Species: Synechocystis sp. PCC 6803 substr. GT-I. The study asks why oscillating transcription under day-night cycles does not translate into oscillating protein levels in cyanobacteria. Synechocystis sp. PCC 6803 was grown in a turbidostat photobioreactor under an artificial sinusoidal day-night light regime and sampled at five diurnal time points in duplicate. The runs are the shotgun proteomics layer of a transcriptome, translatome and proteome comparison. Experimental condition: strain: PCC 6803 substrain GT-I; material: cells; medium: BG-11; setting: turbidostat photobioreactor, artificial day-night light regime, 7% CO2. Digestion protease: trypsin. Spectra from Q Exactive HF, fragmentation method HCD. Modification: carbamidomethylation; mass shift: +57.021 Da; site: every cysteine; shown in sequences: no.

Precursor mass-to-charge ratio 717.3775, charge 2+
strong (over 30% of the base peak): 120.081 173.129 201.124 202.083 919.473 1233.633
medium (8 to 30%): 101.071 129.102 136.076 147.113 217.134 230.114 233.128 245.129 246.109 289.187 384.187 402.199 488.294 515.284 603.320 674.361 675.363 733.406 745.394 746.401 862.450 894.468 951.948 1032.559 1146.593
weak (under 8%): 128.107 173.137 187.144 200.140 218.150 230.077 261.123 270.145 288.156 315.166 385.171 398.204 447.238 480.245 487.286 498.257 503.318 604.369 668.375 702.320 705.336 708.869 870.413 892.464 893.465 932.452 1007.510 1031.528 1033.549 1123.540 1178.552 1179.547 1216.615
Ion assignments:
y_1-H2O+ 129.10
y_1+ 147.11
a_2+ 173.13
y_2-H2O+ 200.14
b_2+ 201.12
internal SN 202.08
y_2+ 218.15
b_3-H2O+ 270.15
b_3+ 288.16
y_3+ 289.19
internal SNI 315.17
b_4-H2O+ 384.19
b_4-NH3+ 385.17
b_4+ 402.20
a_5+ 487.29
b_5-NH3+ 498.26
y_5+ 503.32
b_5+ 515.28
y_6+ 604.37
parent-NH3++ 708.87
y_7+ 733.41
y_8+ 862.45
y_9+ 919.47
y_10+ 1032.56
y_11+ 1146.59
b_12+ 1216.62
y_12+ 1233.63
Call: TVSNIGEETTLAAK
Assignment confidence: near certain, 99%
Elemental formula: C60H104N16O24 | Theoretical neutral mass: 1432.7409 Da | Share of listed intensity explained: 56% | Species: Synechocystis sp.